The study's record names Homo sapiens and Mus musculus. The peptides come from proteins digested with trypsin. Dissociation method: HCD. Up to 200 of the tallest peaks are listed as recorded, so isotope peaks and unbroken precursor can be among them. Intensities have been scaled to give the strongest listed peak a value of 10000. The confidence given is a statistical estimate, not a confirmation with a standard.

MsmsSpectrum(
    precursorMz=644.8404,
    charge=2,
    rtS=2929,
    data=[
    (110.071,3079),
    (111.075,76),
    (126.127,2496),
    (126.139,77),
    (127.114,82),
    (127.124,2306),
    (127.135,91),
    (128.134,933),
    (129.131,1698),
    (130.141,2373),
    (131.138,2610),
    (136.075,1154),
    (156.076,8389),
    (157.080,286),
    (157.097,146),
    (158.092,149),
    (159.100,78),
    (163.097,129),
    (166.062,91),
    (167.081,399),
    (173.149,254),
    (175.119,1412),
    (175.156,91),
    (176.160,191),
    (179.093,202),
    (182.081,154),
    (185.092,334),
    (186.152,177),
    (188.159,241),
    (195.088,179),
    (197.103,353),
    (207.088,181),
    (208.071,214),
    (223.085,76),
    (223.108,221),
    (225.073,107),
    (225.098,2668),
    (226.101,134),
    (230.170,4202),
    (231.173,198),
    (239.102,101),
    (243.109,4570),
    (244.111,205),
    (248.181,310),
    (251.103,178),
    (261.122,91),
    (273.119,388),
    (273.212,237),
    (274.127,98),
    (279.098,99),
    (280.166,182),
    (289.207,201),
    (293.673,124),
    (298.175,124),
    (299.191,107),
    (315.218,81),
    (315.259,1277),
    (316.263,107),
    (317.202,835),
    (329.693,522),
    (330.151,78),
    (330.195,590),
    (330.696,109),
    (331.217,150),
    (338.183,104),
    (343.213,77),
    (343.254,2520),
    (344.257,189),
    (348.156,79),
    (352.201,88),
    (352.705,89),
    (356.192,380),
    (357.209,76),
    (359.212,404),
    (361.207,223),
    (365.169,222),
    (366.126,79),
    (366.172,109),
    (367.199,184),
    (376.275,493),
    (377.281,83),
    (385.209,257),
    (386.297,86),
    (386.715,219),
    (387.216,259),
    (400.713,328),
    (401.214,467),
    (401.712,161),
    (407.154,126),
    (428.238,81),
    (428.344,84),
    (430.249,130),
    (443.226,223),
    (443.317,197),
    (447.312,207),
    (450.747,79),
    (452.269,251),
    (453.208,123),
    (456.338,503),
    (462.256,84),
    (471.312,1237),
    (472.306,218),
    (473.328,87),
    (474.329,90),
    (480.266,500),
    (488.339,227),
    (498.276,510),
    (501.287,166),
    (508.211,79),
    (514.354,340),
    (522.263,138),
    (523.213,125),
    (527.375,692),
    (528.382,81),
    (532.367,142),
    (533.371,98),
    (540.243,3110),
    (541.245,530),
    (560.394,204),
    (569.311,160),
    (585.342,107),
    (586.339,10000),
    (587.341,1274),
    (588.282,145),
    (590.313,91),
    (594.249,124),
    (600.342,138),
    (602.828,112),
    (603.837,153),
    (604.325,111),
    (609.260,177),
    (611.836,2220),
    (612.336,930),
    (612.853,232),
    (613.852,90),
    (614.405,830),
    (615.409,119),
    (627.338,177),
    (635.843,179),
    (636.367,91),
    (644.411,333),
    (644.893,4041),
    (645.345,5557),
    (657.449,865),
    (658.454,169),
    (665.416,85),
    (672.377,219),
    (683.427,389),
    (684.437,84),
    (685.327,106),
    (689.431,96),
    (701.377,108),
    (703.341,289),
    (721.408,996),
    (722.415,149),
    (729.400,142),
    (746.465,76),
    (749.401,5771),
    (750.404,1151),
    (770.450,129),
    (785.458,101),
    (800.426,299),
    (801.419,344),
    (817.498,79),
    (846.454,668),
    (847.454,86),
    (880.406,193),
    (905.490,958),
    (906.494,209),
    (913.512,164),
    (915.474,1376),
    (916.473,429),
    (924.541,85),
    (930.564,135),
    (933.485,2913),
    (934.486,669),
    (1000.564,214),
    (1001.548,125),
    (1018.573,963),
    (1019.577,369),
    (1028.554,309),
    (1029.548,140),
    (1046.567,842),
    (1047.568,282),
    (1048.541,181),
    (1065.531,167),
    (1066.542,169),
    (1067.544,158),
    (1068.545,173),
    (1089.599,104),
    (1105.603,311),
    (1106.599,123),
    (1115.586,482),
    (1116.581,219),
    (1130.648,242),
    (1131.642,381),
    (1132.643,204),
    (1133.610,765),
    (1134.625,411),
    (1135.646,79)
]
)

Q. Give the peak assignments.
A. y1 +H at 156.08 | y2 +S at 243.11 | y3 +L at 356.19 | y4 +S at 443.23 | y6 +YP at 703.34 | b1 +(+229.16)-L at 343.25 | b2 +Q at 471.31 | b3 +D at 586.34 | b4 +Y at 749.40 | b5 +P at 846.45 | b6 +S at 933.49 | b7 +L at 1046.57 | b8 +S at 1133.61 | y2-H2O at 225.10 | y3-H2O at 338.18 | y5-H2O at 522.26 | y6-H2O at 685.33 | b3-NH3 at 569.31 | b6-H2O at 915.47 | b7-H2O at 1028.55 | b8-H2O at 1115.59 | a1 at 315.26 | a2 at 443.32 | a4 at 721.41 | a6 at 905.49 | a7 at 1018.57 | a8 at 1105.60 | PS-CO internal at 157.10 | PS-H2O internal at 167.08 | PS internal at 185.09 | DY-CO internal at 251.10 | YP internal at 261.12 | DY internal at 279.10 | PSL-H2O internal at 280.17 | PSL internal at 298.18 | YPS internal at 348.16 | PSLS internal at 385.21 | QDY internal at 407.15 | H immonium at 110.07 | Y immonium at 136.08 | intact tag at 230.17 | reporter ion at 126.13 | reporter ion at 127.12 | reporter ion at 127.14 | reporter ion at 128.13 | reporter ion at 129.13 | reporter ion at 130.14 | reporter ion at 131.14 | H immonium iso1 at 111.08 | y1 iso1 at 157.08 | y2-H2O iso1 at 226.10 | intact tag iso1 at 231.17 | y2 iso1 at 244.11 | a1 iso1 at 316.26 | b1 iso1 at 344.26 | b3 iso1 at 587.34 | a4 iso1 at 722.42 | b4 iso1 at 750.40 | b5 iso1 at 847.45 | a6 iso1 at 906.49 | b6-H2O iso1 at 916.47 | b6 iso1 at 934.49 | a7 iso1 at 1019.58 | b7 iso1 at 1047.57 | a8 iso1 at 1106.60 | b8-H2O iso1 at 1116.58

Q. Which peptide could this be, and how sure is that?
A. (+229.16)-LQDYPSLSH
Assignment confidence: 99%